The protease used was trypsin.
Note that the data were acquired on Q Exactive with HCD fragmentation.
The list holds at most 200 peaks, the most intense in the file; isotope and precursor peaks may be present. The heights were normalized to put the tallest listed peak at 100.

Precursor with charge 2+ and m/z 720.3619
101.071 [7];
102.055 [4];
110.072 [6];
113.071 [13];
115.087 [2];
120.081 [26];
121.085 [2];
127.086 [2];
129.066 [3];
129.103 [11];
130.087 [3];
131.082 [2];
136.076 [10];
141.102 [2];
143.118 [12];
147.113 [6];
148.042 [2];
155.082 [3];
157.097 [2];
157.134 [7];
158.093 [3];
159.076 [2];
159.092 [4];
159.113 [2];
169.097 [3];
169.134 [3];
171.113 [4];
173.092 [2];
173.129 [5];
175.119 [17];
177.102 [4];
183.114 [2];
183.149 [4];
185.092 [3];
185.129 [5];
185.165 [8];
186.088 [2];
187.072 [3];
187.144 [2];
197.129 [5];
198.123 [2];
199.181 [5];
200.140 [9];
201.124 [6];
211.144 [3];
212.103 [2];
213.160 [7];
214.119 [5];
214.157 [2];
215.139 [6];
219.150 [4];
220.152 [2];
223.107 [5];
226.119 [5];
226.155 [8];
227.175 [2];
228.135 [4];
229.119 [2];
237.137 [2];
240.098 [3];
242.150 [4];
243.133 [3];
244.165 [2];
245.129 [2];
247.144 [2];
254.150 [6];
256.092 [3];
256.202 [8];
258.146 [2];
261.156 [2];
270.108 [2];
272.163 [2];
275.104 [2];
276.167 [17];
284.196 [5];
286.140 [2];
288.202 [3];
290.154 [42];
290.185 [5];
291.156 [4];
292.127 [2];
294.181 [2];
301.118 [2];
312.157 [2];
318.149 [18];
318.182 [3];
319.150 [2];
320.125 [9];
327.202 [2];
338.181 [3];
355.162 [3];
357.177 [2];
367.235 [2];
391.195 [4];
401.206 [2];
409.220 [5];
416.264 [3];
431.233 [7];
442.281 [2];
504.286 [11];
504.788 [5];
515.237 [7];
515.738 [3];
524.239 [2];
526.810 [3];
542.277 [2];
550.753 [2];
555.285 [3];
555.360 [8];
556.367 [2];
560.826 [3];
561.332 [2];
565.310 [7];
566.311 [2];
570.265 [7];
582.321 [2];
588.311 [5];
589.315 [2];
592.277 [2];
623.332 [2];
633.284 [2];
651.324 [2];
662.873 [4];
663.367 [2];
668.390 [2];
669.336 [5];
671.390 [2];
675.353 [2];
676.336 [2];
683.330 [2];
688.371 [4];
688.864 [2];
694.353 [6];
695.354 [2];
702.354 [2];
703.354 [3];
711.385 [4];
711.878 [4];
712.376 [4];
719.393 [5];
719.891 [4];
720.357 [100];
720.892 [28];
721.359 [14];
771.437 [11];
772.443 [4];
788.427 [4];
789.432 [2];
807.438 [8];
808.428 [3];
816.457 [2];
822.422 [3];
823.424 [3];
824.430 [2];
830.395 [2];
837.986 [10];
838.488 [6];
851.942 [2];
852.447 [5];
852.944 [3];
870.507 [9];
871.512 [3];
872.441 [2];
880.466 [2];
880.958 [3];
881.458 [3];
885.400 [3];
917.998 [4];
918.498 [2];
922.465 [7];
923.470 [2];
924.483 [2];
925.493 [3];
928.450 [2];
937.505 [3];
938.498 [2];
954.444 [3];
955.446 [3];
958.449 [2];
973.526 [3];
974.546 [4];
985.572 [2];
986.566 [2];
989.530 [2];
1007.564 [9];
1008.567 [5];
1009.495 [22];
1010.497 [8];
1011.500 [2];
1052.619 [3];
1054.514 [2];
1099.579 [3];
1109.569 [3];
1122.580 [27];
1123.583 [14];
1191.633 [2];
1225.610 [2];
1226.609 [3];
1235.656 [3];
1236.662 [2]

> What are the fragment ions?
175.119 y1; 338.181 y2; 409.220 y3; 565.310 y5; 694.353 y6; 807.438 y7; 922.465 y8; 1009.495 y9; 1122.580 y10; 1235.656 y11; 318.149 b2; 431.233 b3; 158.093 y1-NH3; 676.336 y6-H2O; 254.150 b2-CH4SO; 367.235 b3-CH4SO; 290.154 a2; 228.135 internal GVA; 286.140 internal EGV; 357.177 internal EGVA; 102.055 Imm-E; 136.076 Imm-Y; 291.156 a2 isotope; 319.150 b2 isotope; 566.311 y5 isotope; 695.354 y6 isotope; 923.470 y8 isotope; 1010.497 y9 isotope; 1011.500 y9 2nd isotope; 1123.583 y10 isotope; 1236.662 y11 isotope

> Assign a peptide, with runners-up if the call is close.
[Carbamidomethyl]-M[Oxidation]ILSDLEGVAYR
Confidence: fairly high
Also possible: n/a

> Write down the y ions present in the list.
y1, y2, y3, y5, y6, y7, y8, y9, y10 and y11.